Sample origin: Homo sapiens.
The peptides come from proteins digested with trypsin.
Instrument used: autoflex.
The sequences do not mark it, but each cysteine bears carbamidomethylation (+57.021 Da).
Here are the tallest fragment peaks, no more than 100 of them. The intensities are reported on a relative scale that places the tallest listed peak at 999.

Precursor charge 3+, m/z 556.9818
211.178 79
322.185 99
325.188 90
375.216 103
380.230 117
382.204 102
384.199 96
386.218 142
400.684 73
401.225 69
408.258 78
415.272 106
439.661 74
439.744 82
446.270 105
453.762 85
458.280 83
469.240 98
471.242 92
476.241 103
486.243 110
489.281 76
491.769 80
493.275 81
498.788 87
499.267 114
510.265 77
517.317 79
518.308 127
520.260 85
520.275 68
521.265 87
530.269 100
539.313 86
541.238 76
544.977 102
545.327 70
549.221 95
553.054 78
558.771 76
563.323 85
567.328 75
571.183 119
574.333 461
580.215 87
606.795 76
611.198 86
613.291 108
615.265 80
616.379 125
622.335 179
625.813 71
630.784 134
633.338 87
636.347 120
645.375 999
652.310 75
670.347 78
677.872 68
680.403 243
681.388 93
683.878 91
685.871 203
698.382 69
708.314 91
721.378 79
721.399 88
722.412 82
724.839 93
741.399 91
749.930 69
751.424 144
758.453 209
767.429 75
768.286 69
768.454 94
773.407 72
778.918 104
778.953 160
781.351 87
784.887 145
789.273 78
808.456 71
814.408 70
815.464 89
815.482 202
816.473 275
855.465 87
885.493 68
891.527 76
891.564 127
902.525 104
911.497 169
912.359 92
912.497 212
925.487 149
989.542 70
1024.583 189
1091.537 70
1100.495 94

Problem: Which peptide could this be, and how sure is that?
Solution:
1. LGKPGLGGSSGLAGAWLK - confident, 99%

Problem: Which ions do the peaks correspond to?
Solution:
446.270	y3
517.317	y4
574.333	y5
645.375	y6
758.453	y7
815.482	y8
902.525	y9
989.542	y10
685.871	y15^2+
749.930	y16^2+
680.403	b8
767.429	b9
911.497	b11
1024.583	b12
885.493	y9-NH3
741.399	y16-NH3^2+
375.216	b9-H2O^2+
539.313	b13-H2O^2+
325.188	PGLG internal
469.240	PGLGGS internal

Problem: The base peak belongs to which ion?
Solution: You are looking at y6 at m/z 645.375, which corresponds to the last 6 residues (AGAWLK), charge 1+.

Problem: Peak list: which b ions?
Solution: b8, b9, b11 and b12.

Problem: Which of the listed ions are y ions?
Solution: y3, y4, y5, y6, y7, y8, y9, y10, y15 and y16.